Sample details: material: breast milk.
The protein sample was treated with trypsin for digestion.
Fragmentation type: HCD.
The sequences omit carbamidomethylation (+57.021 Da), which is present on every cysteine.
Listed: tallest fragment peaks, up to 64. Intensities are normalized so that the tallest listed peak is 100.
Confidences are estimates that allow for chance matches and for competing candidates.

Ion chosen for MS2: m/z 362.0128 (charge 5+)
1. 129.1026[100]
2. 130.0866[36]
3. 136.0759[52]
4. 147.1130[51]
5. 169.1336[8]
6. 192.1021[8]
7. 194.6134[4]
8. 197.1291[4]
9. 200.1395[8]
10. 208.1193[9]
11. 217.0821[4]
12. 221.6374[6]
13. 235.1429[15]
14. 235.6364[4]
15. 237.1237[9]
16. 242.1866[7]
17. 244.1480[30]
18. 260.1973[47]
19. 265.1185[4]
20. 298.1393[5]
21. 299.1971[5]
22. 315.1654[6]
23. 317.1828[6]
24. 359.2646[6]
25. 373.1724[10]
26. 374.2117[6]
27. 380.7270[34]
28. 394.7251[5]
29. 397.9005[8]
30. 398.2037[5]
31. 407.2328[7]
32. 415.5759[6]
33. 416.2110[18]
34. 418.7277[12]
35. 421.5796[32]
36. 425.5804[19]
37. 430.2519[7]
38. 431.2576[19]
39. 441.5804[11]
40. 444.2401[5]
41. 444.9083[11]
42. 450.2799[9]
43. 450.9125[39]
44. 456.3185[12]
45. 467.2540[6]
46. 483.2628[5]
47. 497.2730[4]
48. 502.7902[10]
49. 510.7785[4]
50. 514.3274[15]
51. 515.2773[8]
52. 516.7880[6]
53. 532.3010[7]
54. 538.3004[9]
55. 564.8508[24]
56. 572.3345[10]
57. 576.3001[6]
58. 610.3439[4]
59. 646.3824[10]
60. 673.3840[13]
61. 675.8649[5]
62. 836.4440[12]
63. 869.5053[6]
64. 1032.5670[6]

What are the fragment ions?
147.1130 = y1+; 260.1973 = y2+; 359.2646 = y3+; 456.3185 = y4+; 450.2799 = y8++; 514.3274 = y9++; 564.8508 = y10++; 646.3824 = y11++; 431.2576 = y11+++; 200.1395 = b2+; 315.1654 = b3+; 416.2110 = b4+; 374.2117 = b10+++; 610.3439 = b11++; 407.2328 = b11+++; 675.8649 = b12++; 450.9125 = b12+++; 483.2628 = b13+++; 129.1026 = y1-H2O+; 130.0866 = y1-NH3+; 242.1866 = y2-H2O+; 298.1393 = b3-NH3+; 398.2037 = b4-H2O+; 497.2730 = b5-H2O+; 169.1336 = internal PV-CO; 197.1291 = internal PV; 217.0821 = internal DT; 237.1237 = internal YT-CO; 265.1185 = internal YT; 444.2401 = internal GRVM; 136.0759 = Y immonium

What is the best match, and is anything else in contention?
AKDTVYTKGRVMPVLK
P(correct): 0.99

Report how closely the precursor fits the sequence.
Taking 362.0119 as the calculated m/z, the error equals +2.4 ppm.